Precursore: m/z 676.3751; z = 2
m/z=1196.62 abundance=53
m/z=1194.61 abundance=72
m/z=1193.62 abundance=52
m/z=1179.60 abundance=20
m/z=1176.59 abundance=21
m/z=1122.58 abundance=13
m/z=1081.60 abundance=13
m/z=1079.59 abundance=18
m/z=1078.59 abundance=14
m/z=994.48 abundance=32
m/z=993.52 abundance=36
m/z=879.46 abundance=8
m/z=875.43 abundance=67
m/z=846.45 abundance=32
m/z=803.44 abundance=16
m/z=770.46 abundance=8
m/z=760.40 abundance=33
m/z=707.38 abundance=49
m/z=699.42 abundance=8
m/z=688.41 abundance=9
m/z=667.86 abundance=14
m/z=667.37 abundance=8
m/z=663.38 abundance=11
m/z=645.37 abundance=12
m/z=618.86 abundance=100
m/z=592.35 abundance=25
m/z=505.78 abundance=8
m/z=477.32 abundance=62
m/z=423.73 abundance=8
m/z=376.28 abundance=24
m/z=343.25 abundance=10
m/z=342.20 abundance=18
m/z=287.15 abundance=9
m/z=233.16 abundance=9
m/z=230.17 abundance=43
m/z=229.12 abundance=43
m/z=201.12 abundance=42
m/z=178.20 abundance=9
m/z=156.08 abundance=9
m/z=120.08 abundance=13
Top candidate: DLLFRDDTK[TMT6plex] (prob. 0.99)
PTMs: a TMT 6/10/11-plex tag on K9 | Elemental formula: C57[13C]4H99N14[15N]O19 | Monoisotopic mass: 1350.7346 Da | Error: +0.8 ppm | Backbone bonds with an ion: 7 of 8 | Stretches of unproven order: F4-R5
Fragment annotation:
376.28  y1 +K[TMT6plex]
477.32  y2 +T
592.35  y3 +D
707.38  y4 +D
505.78  y6 2+ +FR
618.86  y8 2+ +LL
229.12  b2 +DL
342.20  b3 +L
645.37  b5 +FR
760.40  b6 +D
875.43  b7 +D
846.45  y5-NH3
423.73  y5-NH3 2+
993.52  y6-NH3
201.12  a2
667.37  precursor-H2O 2+
667.86  precursor-NH3 2+
120.08  immonium F
230.17  tag ion

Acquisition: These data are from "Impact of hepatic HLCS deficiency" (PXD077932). The sample derives from Mus musculus. Digested with trypsin. Spectra were acquired by HCD fragmentation; the instrument was Orbitrap Fusion Lumos.